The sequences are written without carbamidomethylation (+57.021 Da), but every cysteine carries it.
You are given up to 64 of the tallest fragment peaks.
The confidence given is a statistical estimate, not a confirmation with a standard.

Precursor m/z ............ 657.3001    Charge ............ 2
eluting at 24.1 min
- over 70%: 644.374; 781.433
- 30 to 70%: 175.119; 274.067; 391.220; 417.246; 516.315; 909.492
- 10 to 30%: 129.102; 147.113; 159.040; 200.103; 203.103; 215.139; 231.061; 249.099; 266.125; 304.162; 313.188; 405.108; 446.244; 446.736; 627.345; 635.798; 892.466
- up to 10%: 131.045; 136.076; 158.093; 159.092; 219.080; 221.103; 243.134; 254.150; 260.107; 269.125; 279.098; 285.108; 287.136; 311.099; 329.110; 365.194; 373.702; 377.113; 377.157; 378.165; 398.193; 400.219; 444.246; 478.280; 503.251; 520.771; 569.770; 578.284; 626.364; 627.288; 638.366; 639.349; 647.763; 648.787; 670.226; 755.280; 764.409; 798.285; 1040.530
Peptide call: (+43.01)-DDMQHQVLER
Chance of being right: 0.99
Formula: C52H84N18O20S
Precursor mass error: +2.0 ppm
From protein: Dedicator of cytokinesis protein 2 (DOCK2, Q92608)
Position in protein: 873-882
Measured neutral mass: 1312.586 Da
Residues the ladder does not order: none
Peak annotations: 131.05 [a1]; 158.09 [y1-NH3]; 159.04 [b1]; 175.12 [y1]; 215.14 [int(LE-CO)]; 243.13 [int(LE)]; 260.11 [int(MQ)]; 266.13 [int(QH)]; 274.07 [b2]; 287.14 [y2-NH3]; 304.16 [y2]; 365.19 [int(HQV)]; 377.11 [a3]; 391.22 [y6++]; 400.22 [y3-NH3]; 405.11 [b3]; 417.25 [y3]; 446.24 [y7-H2O++]; 446.74 [y7-NH3++]; 478.28 [int(HQVL)]; 516.32 [y4]; 520.77 [y8++]; 569.77 [y9-NH3++]; 578.28 [y9++]; 626.36 [y5-H2O]; 627.35 [y5-NH3]; 644.37 [y5]; 648.79 [precursor-NH3++]; 670.23 [b5]; 764.41 [y6-NH3]; 781.43 [y6]; 798.29 [b6]; 892.47 [y7-NH3]; 909.49 [y7]; 1040.53 [y8]

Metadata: Material from Homo sapiens was analysed. Cleaved with trypsin. Fragmentation method: HCD.